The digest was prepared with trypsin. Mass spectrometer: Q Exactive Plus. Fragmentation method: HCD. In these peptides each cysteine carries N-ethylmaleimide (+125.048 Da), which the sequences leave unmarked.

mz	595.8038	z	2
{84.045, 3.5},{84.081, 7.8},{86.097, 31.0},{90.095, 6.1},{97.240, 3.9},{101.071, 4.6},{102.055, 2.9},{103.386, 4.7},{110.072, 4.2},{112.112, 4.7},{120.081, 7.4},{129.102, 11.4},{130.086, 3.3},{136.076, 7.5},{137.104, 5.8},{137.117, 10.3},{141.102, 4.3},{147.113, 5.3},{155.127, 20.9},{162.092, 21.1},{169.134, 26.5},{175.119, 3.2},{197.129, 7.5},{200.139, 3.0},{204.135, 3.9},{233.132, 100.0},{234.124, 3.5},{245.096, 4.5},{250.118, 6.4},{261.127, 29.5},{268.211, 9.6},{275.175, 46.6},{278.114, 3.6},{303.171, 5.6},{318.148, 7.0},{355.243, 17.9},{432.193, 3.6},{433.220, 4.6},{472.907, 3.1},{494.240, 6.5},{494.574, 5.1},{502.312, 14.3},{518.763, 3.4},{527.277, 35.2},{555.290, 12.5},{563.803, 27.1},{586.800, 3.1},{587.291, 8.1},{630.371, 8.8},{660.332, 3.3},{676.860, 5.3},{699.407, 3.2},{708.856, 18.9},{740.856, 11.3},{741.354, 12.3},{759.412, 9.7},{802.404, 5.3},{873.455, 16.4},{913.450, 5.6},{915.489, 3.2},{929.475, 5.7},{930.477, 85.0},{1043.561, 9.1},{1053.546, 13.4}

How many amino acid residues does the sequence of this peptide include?
Its length is 10 residues.

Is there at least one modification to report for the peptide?
Yes, modified as follows: oxidation on M1 and a heavy SILAC label on K10.

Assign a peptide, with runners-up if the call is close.
M[Oxidation]LGNEQFSLK[Label:13C(6)15N(2)], probability 99%

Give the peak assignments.
155.127 (y1), 268.211 (y2), 355.243 (y3), 502.312 (y4), 630.371 (y5), 759.412 (y6), 873.455 (y7), 930.477 (y8), 1043.561 (y9), 261.127 (b2), 318.148 (b3), 432.193 (b4), 137.117 (y1-H2O), 913.450 (y8-NH3), 197.129 (b2-CH4SO), 233.132 (a2), 563.803 (parent-CH4SO++), 586.800 (parent-H2O++), 587.291 (parent-NH3++), 84.045 (Imm-E-H2O), 86.097 (Imm-L/I), 101.071 (Imm-Q), 102.055 (Imm-E), 120.081 (Imm-F)